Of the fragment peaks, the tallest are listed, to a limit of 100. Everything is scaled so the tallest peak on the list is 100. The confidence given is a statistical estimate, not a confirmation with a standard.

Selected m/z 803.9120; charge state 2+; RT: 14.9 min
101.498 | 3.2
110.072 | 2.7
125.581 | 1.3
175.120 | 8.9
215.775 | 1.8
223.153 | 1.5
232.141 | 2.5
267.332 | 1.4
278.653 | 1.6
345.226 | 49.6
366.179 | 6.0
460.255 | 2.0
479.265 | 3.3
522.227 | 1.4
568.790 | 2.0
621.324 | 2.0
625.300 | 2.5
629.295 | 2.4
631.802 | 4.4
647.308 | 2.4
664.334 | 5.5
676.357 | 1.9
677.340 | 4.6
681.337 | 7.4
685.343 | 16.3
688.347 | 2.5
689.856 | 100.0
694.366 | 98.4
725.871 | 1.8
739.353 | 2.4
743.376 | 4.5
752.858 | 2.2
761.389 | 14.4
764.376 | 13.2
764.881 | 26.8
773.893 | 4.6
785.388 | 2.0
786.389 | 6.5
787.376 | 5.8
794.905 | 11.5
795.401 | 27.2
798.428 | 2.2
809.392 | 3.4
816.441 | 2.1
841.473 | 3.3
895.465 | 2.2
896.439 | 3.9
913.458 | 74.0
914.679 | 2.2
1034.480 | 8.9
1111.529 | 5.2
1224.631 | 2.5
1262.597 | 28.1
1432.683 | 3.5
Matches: {"IDHLYRDPHDIGR": "99%"}
PTMs: none | Elemental formula: C70H107N23O21 | Calculated monoisotopic mass: 1605.8012 Da | Precursor mass error: +5.1 ppm | Backbone bonds with an ion: 9 of 12 | Protein match: GDP-mannose 4,6-dehydratase (gmd, A0A4P6HLG2) | Measured neutral mass: 1605.809 Da
Fragment matches:
| m/z | ion |
|---|---|
| 110.072 | Imm-H |
| 175.120 | y1 |
| 232.141 | y2 |
| 345.226 | y3 |
| 366.179 | b3 |
| 460.255 | y4 |
| 479.265 | b4 |
| 621.324 | y10^2+ |
| 631.802 | b10^2+ |
| 676.357 | y6-H2O |
| 677.340 | y6-NH3 |
| 681.337 | y11-NH3^2+ |
| 688.347 | b11^2+ |
| 689.856 | y11^2+ |
| 694.366 | y6 |
| 794.905 | precursor-H2O^2+ |
| 795.401 | precursor-NH3^2+ |
| 798.428 | b6 |
| 809.392 | y7 |
| 896.439 | b7-NH3 |
| 913.458 | b7 |
| 1111.529 | y9-NH3 |
| 1262.597 | b10 |

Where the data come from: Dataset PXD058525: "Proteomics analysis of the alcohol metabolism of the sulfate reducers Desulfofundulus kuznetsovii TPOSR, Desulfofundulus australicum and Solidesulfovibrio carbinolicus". Conditions of this sample: material: cells; genotype: wild type; treatment: electron donor: methanol; dose: 20 mM; medium: sulfate basal medium with cobalt and vitamin B12; time: mid-exponential phase. The enzyme used for digestion was trypsin. The measurements used Orbitrap Exploris 480 as the mass spectrometer and HCD for fragmentation.